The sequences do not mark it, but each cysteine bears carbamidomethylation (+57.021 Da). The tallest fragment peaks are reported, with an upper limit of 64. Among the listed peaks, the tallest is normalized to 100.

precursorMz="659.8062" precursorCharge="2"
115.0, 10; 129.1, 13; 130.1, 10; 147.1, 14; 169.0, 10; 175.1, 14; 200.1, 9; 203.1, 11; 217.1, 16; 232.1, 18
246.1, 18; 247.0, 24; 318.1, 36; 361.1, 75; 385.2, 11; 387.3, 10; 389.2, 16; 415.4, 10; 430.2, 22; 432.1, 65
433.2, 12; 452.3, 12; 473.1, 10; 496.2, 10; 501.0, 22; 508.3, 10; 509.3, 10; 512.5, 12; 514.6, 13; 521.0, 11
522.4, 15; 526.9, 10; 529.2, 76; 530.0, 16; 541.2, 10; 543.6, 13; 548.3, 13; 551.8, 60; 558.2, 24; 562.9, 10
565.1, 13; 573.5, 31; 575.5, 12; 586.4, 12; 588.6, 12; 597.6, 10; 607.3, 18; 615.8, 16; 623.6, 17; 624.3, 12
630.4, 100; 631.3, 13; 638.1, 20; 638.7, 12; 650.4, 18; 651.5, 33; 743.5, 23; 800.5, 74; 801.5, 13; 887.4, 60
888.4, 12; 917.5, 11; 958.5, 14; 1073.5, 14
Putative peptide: [+43.0058]-AMDASGITPAEGR [high]
Modified residues: carbamylation on the N-terminus; Theoretical neutral mass: 1317.5983 Da; Error: -0.4 ppm; Intensity explained: 46%; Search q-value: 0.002; Precursor neutral mass: 1317.598 Da
Explained peaks:
630.4: y6+
529.2: y5+
361.1: y3+ or b3+
800.5: y8+
432.1: y4+ or b4+
887.4: y9+
558.2: b6-H2O+
743.5: y7+
232.1: y2+
246.1: b2+
1073.5: y11+
958.5: y10+ or b10+
175.1: y1+
801.5: y8+ isotope
631.3: y6+ isotope
888.4: y9+ isotope
115.0: b1+

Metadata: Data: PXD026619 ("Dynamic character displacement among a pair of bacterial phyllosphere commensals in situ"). Species listed for the study: Rhizobium sp. Leaf68 and Sphingomonas sp. Leaf257. Digestion protease: trypsin. The peptide ions were fragmented by HCD; the mass spectrometer was Orbitrap Fusion. The fragment scans are low resolution (about ±0.5 m/z).